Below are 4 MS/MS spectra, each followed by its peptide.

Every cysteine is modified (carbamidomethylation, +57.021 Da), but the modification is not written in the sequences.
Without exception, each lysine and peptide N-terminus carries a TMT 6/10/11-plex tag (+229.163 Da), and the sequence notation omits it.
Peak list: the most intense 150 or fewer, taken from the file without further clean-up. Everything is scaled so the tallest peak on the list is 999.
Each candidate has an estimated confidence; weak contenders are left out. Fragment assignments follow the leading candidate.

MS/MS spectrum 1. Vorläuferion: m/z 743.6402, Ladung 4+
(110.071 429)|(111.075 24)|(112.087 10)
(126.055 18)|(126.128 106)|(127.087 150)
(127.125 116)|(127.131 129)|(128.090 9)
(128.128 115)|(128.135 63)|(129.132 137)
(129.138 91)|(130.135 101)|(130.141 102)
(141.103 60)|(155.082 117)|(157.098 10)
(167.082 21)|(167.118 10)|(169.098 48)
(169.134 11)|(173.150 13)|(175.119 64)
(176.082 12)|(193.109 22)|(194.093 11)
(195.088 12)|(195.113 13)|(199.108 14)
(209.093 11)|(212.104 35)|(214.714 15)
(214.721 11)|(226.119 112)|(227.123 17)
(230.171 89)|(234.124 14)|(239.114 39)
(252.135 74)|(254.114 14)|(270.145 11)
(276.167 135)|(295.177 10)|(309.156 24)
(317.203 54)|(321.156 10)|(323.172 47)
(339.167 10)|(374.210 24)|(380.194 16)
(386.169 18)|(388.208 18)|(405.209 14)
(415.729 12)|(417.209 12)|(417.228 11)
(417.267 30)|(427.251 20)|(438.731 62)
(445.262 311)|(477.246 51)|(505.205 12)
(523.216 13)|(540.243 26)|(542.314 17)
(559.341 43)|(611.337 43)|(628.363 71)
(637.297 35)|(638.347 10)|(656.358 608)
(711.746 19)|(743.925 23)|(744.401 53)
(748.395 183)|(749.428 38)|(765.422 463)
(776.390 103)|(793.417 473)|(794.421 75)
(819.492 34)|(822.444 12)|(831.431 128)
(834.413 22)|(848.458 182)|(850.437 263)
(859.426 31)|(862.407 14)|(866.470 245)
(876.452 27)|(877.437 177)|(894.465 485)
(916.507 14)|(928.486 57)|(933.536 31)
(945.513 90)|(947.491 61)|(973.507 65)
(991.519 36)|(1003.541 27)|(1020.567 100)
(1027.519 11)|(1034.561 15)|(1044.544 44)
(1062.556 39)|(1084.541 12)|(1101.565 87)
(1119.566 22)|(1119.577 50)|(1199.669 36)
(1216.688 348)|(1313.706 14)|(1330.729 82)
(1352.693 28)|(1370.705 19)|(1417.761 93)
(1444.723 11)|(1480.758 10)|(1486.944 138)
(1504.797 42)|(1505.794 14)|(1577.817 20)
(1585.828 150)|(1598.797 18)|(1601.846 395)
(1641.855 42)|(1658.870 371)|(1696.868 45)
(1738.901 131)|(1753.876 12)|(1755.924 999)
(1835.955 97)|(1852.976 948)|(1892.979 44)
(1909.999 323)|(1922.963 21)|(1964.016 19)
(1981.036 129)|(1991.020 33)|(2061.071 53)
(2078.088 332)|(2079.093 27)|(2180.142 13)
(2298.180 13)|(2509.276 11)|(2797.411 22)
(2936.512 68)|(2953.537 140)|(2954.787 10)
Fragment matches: 110.071 immonium H; 111.075 immonium H iso1; 112.087 immonium R-NH3; 126.128 tag reporter; 127.087 internal GP-CO; 127.125 tag reporter; 127.131 tag reporter; 128.090 internal GP-CO iso1; 128.128 tag reporter; 128.135 tag reporter; 129.132 tag reporter; 129.138 tag reporter; 130.135 tag reporter; 130.141 tag reporter; 141.103 internal PA-CO; 155.082 internal GP; 167.118 internal PP-CO; 169.098 internal PA; 175.119 y1; 195.113 internal PP; 199.108 internal TP; 212.104 internal PN; 226.119 internal QP; 227.123 internal QP iso1; 230.171 cleaved tag; 239.114 internal HT; 252.135 internal GPP; 270.145 internal TPA; 276.167 y2; 309.156 internal GPPG; 317.203 b1; 323.172 internal PAGP; 339.167 internal PGPS; 386.169 internal PSSN; 388.208 b5-H2O++; 405.209 y3; 417.267 a2; 427.251 b2-H2O; 438.731 b6-H2O++; 445.262 b2; 477.246 internal PAGPPG; 540.243 internal PGPSSN; 542.314 b3; 628.363 a4; 638.347 b4-H2O; 656.358 b4; 765.422 a5; 776.390 b5-NH3; 793.417 b5; 794.421 b5 iso1; 819.492 y5; 866.470 a6; 876.452 b6-H2O; 877.437 b6-NH3; 894.465 b6; 916.507 y6-NH3; 933.536 y6; 973.507 b7-H2O; 991.519 b7; 1003.541 y7-NH3; 1020.567 y7; 1034.561 a8; 1044.544 b8-H2O; 1062.556 b8; 1101.565 b9-H2O; 1119.577 b9; 1199.669 y9-NH3; 1216.688 y9; 1330.729 y10; 1352.693 b12-H2O; 1370.705 b12; 1417.761 y11; 1504.797 y12; 1505.794 y12 iso1; 1601.846 y13; 1641.855 y14-NH3; 1658.870 y14; 1738.901 y15-NH3; 1755.924 y15; 1835.955 y16-NH3; 1852.976 y16; 1892.979 y17-NH3; 1909.999 y17; 1964.016 y18-NH3; 1981.036 y18; 2061.071 y19-NH3; 2078.088 y19; 2079.093 y19 iso1; 2298.180 y21-H2O; 2509.276 y23-H2O; 2797.411 b24
Possible identities: {"SQPNHTPAGPPGPSSNPVSNGKETR": "very strong"}
Formula: C120[13C]8H205N37[15N]2O42 | Calculated monoisotopic mass: 2970.5313 Da | Error: +0.1 ppm | Residues the ladder does not order: P17-V18, G21-K22

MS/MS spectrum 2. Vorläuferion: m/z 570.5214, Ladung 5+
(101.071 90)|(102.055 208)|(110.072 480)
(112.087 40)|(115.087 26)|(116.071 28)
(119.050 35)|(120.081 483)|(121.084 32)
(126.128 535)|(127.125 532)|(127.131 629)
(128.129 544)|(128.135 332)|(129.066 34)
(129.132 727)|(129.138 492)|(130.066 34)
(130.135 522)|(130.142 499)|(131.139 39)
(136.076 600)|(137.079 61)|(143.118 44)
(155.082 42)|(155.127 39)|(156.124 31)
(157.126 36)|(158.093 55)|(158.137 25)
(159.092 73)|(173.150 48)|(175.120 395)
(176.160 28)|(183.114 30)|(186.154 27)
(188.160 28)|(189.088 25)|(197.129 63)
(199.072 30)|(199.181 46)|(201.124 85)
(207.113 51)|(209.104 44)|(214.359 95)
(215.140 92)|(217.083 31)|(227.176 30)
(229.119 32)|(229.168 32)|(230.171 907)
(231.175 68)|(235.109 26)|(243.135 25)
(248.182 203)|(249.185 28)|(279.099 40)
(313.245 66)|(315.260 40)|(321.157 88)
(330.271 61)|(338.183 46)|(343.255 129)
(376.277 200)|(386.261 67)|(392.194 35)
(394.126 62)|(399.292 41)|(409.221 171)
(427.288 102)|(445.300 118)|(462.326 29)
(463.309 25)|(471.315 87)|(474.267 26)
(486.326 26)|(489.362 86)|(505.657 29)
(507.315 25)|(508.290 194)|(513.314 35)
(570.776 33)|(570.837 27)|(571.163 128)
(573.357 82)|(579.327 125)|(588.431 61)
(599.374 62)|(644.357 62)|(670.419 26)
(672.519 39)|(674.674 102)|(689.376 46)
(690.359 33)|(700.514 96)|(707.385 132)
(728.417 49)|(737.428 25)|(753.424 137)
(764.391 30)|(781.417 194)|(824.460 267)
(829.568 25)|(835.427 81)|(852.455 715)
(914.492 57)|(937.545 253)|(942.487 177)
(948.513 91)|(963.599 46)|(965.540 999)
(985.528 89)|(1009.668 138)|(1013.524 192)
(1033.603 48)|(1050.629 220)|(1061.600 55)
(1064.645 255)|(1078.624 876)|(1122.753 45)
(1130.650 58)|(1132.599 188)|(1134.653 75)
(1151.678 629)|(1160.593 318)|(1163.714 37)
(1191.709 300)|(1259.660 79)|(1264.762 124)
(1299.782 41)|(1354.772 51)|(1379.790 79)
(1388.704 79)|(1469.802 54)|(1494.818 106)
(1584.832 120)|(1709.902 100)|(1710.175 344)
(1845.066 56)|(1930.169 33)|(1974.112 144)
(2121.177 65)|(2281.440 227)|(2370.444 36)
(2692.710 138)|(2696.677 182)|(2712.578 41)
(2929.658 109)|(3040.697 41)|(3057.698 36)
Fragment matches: 101.071 immonium Q; 102.055 immonium E; 112.087 immonium R-NH3; 120.081 immonium F; 121.084 immonium F iso1; 126.128 tag reporter; 127.125 tag reporter; 127.131 tag reporter; 128.129 tag reporter; 128.135 tag reporter; 129.132 tag reporter; 129.138 tag reporter; 130.135 tag reporter; 130.142 tag reporter; 131.139 tag reporter; 158.093 y1-NH3; 175.120 y1; 230.171 cleaved tag; 231.175 cleaved tag iso1; 315.260 a1; 343.255 b1; 471.315 b2; 599.374 b3; 728.417 b4; 1130.650 y7; 1354.772 y9-H2O; 1845.066 y11; 1974.112 y12; 2121.177 y13
Possible identities: {"LQQEFEDKLEVEQQNKR": "strong"}
Formula: C116[13C]12H209N30[15N]3O39 | Calculated monoisotopic mass: 2847.5699 Da | Error: +0.2 ppm | Residues the ladder does not order: D7-E10, V11-K16

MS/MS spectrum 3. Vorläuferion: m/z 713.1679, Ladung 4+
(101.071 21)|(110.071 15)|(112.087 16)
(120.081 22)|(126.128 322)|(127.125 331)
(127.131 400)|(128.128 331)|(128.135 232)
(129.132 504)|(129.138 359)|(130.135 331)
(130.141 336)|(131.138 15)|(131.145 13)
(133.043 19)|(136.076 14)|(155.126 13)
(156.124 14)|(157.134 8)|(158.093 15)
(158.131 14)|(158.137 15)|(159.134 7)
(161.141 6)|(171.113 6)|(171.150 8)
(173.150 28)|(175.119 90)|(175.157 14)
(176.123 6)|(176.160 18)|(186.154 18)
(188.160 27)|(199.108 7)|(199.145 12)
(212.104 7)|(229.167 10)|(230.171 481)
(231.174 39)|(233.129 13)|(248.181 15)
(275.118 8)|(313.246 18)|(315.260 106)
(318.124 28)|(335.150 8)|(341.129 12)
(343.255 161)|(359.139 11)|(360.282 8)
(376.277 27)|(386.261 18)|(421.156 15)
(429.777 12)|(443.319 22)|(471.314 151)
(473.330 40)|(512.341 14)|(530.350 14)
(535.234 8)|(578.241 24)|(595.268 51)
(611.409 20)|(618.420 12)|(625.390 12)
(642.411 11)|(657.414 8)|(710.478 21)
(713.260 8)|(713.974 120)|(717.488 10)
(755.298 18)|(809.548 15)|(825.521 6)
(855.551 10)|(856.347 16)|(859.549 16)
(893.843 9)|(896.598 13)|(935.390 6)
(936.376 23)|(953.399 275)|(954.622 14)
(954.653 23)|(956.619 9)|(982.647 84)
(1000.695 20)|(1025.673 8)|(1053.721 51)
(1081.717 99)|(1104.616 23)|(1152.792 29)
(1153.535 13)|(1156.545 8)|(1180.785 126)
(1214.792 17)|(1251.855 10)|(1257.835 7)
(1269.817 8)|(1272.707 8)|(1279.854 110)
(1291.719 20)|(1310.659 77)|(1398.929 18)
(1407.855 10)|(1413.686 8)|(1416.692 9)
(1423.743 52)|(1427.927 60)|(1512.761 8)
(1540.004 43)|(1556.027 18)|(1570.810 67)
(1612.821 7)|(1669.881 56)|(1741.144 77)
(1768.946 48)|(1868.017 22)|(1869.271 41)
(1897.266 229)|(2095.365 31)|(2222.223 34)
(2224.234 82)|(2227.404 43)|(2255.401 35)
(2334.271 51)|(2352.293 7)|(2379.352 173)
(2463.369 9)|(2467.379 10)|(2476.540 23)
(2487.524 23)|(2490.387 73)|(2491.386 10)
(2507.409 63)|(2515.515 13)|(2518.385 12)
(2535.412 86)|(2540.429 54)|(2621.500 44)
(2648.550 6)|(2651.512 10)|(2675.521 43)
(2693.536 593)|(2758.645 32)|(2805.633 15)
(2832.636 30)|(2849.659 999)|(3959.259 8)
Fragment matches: 101.071 immonium Q; 112.087 immonium R-NH3; 120.081 immonium F; 126.128 tag reporter; 127.125 tag reporter; 127.131 tag reporter; 128.128 tag reporter; 128.135 tag reporter; 129.132 tag reporter; 129.138 tag reporter; 130.135 tag reporter; 130.141 tag reporter; 131.138 tag reporter; 131.145 tag reporter; 133.043 immonium C(cam); 136.076 immonium Y; 158.093 y1-NH3; 171.113 internal PT-CO; 171.150 internal VV-CO; 175.119 y1; 176.123 y1 iso1; 199.108 internal PT; 199.145 internal VV; 230.171 cleaved tag; 231.174 cleaved tag iso1; 315.260 a1; 318.124 y2-NH3; 335.150 y2; 341.129 internal PTC-H2O; 343.255 b1; 359.139 internal PTC; 421.156 internal CPY; 443.319 a2; 471.314 b2; 512.341 internal PGK; 578.241 y4-NH3; 595.268 y4; 611.409 internal PGKV; 618.420 internal FIK; 625.390 b4; 710.478 internal PGKVV; 717.488 internal VFIK; 755.298 y5; 809.548 internal PGKVVV; 856.347 y6; 935.390 y7-H2O; 936.376 y7-NH3; 953.399 y7; 954.653 a5; 982.647 b5; 1053.721 a6; 1081.717 b6; 1152.792 a7; 1180.785 b7; 1251.855 a8; 1279.854 b8; 1310.659 y8; 1423.743 y9; 1540.004 b10; 1570.810 y10; 1669.881 y11; 1768.946 y12; 1868.017 y13; 1869.271 a11; 1897.266 b11; 2095.365 b13; 2227.404 a14; 2255.401 b14; 2379.352 y16; 2487.524 a16; 2490.387 y17-NH3; 2491.386 y17-NH3 iso1; 2507.409 y17; 2515.515 b16; 2849.659 p
Possible identities: {"IQPGKVVVFIKPTCPYCR": "very strong"}
Formula: C123[13C]12H220N29[15N]3O30S2 | Calculated monoisotopic mass: 2848.6428 Da | Error: -0.1 ppm | Residues the ladder does not order: P3-G4, P15-Y16

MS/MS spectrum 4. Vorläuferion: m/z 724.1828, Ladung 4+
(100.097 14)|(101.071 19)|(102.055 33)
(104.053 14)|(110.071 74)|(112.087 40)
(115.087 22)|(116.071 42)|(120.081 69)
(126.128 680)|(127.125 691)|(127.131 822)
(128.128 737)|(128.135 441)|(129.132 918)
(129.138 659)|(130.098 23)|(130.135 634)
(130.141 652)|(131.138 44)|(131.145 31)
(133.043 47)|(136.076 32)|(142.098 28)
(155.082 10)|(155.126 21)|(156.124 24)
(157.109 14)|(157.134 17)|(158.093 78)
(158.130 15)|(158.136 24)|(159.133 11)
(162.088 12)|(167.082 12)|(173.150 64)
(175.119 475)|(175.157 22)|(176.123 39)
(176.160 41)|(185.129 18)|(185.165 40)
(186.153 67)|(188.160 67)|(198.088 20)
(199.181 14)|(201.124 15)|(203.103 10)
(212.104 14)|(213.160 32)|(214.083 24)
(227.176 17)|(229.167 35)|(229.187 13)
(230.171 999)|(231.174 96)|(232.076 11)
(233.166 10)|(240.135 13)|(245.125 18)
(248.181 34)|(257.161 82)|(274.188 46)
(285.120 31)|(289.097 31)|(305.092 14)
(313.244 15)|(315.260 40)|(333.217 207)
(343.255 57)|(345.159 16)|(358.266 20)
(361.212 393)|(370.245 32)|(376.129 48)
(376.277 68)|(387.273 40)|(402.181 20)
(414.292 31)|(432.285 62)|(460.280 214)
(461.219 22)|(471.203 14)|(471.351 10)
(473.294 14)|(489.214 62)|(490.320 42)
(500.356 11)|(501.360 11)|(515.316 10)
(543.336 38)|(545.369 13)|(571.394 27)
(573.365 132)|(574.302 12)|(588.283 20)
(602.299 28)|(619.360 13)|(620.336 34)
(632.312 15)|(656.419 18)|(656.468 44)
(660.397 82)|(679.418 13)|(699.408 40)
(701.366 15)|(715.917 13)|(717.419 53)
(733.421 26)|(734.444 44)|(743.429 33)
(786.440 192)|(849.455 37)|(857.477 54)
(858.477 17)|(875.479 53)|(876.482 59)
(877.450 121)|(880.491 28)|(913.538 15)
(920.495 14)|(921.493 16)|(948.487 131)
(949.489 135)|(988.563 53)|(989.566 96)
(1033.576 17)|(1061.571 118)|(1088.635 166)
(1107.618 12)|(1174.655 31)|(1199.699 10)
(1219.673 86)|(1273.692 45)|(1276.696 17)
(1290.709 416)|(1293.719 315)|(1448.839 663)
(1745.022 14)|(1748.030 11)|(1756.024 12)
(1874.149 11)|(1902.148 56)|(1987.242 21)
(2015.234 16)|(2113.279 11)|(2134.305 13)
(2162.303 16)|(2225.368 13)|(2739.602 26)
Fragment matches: 101.071 immonium Q; 102.055 immonium E; 112.087 immonium R-NH3; 120.081 immonium F; 126.128 tag reporter; 127.125 tag reporter; 127.131 tag reporter; 128.128 tag reporter; 128.135 tag reporter; 129.132 tag reporter; 129.138 tag reporter; 130.135 tag reporter; 130.141 tag reporter; 131.138 tag reporter; 131.145 tag reporter; 157.109 y1-H2O; 158.093 y1-NH3; 175.119 y1; 176.123 y1 iso1; 230.171 cleaved tag; 231.174 cleaved tag iso1; 245.125 y2-NH3; 315.260 a1; 343.255 b1; 414.292 b2; 543.336 b3; 620.336 y6; 656.419 b4; 733.421 y7; 880.491 y8; 1107.618 y10
Possible identities: {"LAELSKSNKQNLFLGSLTSR": "strong"}
Formula: C120[13C]12H224N31[15N]3O37 | Calculated monoisotopic mass: 2892.7005 Da | Error: +0.5 ppm | Residues the ladder does not order: S5-Q10, N11-L12, G15-S19

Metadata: Species sampled: Homo sapiens. The protease used was trypsin. Which instrument? Q Exactive HF-X. Note that fragments of known charge are reported as if singly charged.